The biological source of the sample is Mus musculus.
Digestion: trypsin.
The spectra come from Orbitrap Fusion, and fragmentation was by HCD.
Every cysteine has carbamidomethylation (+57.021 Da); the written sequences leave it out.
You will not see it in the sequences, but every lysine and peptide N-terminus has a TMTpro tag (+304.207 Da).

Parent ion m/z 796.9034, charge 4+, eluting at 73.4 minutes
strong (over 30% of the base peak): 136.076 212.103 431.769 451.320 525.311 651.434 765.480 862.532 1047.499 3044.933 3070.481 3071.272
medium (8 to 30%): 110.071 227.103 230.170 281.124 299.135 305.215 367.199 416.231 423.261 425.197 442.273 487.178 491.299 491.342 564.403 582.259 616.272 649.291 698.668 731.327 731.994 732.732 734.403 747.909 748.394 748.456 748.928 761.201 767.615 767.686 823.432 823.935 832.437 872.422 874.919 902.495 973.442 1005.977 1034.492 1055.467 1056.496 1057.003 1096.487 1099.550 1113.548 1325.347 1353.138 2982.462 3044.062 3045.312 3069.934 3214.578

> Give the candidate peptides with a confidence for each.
{"HT(ph)PEGQEAPDRDEVYTIPNSLK": "99%"}

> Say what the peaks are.
m/z 451.320: y1
m/z 564.403: y2
m/z 651.434: y3
m/z 765.480: y4
m/z 862.532: y5
m/z 431.769: y5^2
m/z 442.273: b1
m/z 425.197: b4^2
m/z 582.259: b7^2
m/z 616.272: b13^3
m/z 973.442: b14^2
m/z 649.291: b14^3
m/z 748.456: y4-NH3
m/z 423.261: y5-NH3^2
m/z 525.311: b2-H3PO4
m/z 874.919: b13-H3PO4^2
m/z 1005.977: b15-H3PO4^2
m/z 1056.496: b16-H3PO4^2
m/z 1096.487: b16-H2O^2
m/z 212.103: internal PN
m/z 227.103: internal PE
m/z 281.124: internal PNS-H2O
m/z 299.135: internal PNS
m/z 110.071: immonium H
m/z 136.076: immonium Y
m/z 305.215: cleaved tag
m/z 1057.003: b16-H3PO4^2+i

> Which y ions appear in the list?
y1, y2, y3, y4 and y5.

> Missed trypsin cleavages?
Cleavage did not occur after R11; the total is 1.

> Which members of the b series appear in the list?
b1, b4, b7, b13 and b14.

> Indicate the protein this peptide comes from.
Microfibrillar-associated protein 3-like (Mfap3l, Q9D3X9), residues 273 to 294.